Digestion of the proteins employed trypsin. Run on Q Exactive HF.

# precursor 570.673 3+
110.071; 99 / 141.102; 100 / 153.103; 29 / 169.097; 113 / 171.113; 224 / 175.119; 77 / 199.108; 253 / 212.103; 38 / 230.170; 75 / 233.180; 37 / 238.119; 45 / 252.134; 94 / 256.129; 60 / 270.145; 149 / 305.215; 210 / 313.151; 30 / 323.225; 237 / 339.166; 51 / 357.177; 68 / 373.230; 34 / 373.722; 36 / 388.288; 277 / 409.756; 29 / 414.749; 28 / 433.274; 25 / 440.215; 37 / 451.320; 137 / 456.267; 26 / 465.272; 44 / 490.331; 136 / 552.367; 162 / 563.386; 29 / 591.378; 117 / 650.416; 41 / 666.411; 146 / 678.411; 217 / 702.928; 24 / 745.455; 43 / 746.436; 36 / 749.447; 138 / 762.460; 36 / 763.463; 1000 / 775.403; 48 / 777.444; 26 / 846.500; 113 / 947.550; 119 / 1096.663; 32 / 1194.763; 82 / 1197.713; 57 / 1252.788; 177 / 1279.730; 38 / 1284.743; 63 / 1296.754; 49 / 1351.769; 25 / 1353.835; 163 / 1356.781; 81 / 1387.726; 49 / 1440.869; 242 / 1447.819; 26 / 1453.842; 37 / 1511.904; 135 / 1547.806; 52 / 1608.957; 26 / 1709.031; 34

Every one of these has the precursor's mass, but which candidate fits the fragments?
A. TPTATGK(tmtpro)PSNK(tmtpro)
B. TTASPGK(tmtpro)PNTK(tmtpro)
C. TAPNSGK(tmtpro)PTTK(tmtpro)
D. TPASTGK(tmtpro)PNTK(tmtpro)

D.

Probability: 0.99
Explained peaks: 451.320 y1, 552.367 y2, 666.411 y3, 763.463 y4, 1252.788 y6, 1353.835 y7, 1440.869 y8, 1511.904 y9, 1608.957 y10, 199.108 b2, 270.145 b3, 357.177 b4, 947.550 b7, 745.455 y4-H2O, 746.436 y4-NH3, 373.230 y4-H2O++, 373.722 y4-NH3++, 252.134 b3-H2O, 339.166 b4-H2O, 440.215 b5-H2O, 465.272 b7-H2O++, 171.113 a2, 141.102 internal-PA-CO, 169.097 internal-PA, 212.103 internal-PN, 238.119 internal-PAS-H2O, 256.129 internal-PAS, 313.151 internal-PNT, 490.331 internal-GK(tmtpro), 591.378 internal-TGK(tmtpro), 678.411 internal-STGK(tmtpro), 846.500 internal-PASTGK(tmtpro), 305.215 intact tag